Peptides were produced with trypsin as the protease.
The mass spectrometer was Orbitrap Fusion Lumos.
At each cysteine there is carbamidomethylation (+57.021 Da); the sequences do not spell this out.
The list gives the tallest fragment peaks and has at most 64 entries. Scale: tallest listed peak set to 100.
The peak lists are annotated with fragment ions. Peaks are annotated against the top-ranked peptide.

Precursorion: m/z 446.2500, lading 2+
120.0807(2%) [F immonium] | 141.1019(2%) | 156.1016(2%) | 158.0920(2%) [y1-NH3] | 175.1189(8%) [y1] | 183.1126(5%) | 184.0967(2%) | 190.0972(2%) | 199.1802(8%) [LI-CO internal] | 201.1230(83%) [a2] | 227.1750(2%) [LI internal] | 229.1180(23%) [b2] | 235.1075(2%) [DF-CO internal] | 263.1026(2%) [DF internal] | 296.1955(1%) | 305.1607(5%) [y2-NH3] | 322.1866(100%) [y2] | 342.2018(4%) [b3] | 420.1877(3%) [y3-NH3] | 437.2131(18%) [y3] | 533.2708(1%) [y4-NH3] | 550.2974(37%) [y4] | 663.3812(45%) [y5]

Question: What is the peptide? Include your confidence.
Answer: {"DLIIDFR": "very high, 99%"}

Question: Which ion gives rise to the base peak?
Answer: Assignment for m/z 322.1866: y2, i.e. the last 2 residues (FR), charge 1+.

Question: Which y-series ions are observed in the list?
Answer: y1, y2, y3, y4 and y5.